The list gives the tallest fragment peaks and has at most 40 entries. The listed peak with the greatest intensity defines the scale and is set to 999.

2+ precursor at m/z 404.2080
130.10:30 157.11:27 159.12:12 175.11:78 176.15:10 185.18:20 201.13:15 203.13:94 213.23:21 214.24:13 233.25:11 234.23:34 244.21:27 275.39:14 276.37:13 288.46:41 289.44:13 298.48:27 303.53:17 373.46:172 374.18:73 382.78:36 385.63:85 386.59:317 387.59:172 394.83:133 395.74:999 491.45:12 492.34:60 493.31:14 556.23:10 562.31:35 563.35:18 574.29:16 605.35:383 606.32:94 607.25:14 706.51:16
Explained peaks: 130.10 y1-NH3, 175.11 a2, 203.13 b2, 234.23 y2, 492.34 y4, 493.31 y4 13C, 574.29 b5, 605.35 y5, 606.32 y5 13C
Putative peptide: TTLEESK [95%]
Molecular formula: C33H58N8O15 | Theoretical neutral mass: 806.4022 Da | Precursor mass error: -0.9 ppm | From protein: Slr1512 protein (slr1512, P73953) | Protein's organism: Synechocystis sp. | Neutral mass: 806.401 Da | Termini: one end was not made by the enzyme | Order taken from the database: S6-K7

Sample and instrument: The sample originates from Synechocystis sp. PCC 6803. Digest: trypsin. Mass spectrometer: LTQ Orbitrap Velos. MS2 resolution: low (0.5 m/z tolerance).